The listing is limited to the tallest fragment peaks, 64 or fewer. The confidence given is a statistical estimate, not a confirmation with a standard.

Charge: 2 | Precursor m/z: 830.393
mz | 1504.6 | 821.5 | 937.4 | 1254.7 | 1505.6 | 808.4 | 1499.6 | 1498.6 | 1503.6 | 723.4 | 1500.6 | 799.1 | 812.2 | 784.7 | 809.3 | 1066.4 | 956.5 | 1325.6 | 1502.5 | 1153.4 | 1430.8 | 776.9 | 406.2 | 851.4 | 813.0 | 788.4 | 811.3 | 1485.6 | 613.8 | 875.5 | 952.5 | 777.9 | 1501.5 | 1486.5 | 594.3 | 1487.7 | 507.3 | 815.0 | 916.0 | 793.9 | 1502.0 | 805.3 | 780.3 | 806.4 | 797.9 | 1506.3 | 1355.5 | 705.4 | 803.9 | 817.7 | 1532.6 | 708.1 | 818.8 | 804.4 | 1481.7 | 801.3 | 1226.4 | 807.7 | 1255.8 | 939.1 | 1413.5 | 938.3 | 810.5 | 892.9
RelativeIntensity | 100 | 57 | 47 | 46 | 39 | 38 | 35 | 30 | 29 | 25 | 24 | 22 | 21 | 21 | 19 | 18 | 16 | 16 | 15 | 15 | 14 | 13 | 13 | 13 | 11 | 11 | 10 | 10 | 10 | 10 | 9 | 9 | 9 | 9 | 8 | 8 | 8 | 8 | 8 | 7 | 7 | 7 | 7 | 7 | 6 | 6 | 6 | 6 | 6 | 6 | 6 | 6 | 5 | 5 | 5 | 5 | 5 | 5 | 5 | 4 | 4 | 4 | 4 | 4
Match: [TMTpro]-TTSEGATNC[Carbamidomethyl]VC[Carbamidomethyl]R
Est. probability: 0.99
Next best: n/a
PTMs: a TMTpro tag on the N-terminus, carbamidomethylation on C9 and carbamidomethylation on C11
Calculated monoisotopic mass: 1658.7677 Da
Protein: Ephrin type-B receptor 2 (Ephb2, P54763)
Protein positions: 295-306
Taxon: Mus musculus
Observed mass: 1658.771 Da
Matched peaks:
708.1 → y5
809.3 → y6
937.4 → y8
1066.4 → y9
1153.4 → y10
1254.7 → y11
406.2 → b1
507.3 → b2
723.4 → b4
780.3 → b5
851.4 → b6
952.5 → b7
1226.4 → b9
1325.6 → b10
1485.6 → b11
705.4 → b4-H2O
594.3 → b3 or y4
821.5 → parent-H2O^2+
810.5 → y6 M+1
938.3 → y8 M+1
1255.8 → y11 M+1
1486.5 → b11 M+1

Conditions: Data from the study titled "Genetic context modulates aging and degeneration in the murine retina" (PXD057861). The material is from Mus musculus. Sample conditions: material: retina; mixed conditions: nine mouse strains at 4, 12 and 18 months, both sexes, plus pooled carrier channel. The protein sample was treated with trypsin for digestion. MS2 spectra: CID, acquired on Orbitrap Eclipse. Fragment tolerance: 0.5 m/z.